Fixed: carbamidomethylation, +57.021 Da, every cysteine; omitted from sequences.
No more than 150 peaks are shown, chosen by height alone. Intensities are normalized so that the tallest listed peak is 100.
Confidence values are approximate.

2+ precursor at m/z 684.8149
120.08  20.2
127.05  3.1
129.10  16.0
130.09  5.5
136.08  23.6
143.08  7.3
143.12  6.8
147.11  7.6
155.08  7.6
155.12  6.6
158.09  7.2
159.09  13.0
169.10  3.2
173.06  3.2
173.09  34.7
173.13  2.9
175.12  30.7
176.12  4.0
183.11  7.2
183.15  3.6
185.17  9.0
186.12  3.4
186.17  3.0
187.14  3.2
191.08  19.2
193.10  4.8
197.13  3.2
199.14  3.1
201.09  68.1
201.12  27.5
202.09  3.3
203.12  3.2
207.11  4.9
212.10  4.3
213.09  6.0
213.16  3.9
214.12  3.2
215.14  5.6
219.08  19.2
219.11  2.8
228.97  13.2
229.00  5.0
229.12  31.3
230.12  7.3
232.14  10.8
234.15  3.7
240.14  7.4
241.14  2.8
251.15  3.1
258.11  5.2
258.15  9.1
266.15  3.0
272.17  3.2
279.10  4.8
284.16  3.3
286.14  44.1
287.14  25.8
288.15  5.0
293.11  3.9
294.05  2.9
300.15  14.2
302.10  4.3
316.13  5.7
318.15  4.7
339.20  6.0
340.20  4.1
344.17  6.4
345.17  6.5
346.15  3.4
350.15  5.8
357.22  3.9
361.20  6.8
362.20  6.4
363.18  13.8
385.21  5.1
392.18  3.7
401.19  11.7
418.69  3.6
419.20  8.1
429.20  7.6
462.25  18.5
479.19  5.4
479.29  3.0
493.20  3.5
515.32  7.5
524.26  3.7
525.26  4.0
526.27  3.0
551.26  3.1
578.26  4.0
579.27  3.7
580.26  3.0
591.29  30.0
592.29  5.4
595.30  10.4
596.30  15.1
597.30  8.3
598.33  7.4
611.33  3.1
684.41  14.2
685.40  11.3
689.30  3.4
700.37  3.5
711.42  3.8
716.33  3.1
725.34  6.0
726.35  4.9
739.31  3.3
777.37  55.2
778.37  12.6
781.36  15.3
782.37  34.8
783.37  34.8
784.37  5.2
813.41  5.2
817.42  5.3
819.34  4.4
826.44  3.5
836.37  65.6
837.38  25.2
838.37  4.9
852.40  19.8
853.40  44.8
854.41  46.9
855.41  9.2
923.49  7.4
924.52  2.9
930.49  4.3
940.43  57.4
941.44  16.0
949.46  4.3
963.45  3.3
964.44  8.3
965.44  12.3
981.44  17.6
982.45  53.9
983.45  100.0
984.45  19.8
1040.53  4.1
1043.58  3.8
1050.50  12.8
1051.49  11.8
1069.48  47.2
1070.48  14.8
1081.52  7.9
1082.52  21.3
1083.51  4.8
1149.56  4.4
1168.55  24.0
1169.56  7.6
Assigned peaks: y1+ at 175.12, y2+ at 232.14, y3+ at 363.18, y4+ at 462.25, y5+ at 591.29, y6+ at 777.37, y7+ at 940.43, y8+ at 1069.48, y9+ at 1168.55, b2+ at 201.09, b3+ at 300.15, b4+ at 429.20, y1-NH3+ at 158.09, y3-NH3+ at 346.15, a2+ at 173.09, internal VEY at 392.18, internal EYW at 479.19, internal VEYW at 578.26, immonium Y at 136.08, immonium W at 159.09, y1+ isotope at 176.12, b2+ isotope at 202.09, y7+ isotope at 941.44, y8+ isotope at 1070.48, y9+ isotope at 1169.56
Call: AEVEYWEVMGR
How sure: very high
Modified residues: none; Elemental formula: C61H89N15O19S; Calculated monoisotopic mass: 1367.6180 Da; Matched intensity: 29%; Measured neutral mass: 1367.615 Da; Specificity: one end was not made by the enzyme; Stretches of unproven order: A1-E2

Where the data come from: Sample details: organism: Metallosphaera javensis; material: whole cells; treatment: none (host monoculture). For digestion, trypsin was used. Recorded with HCD fragmentation (instrument: Orbitrap Exploris 480).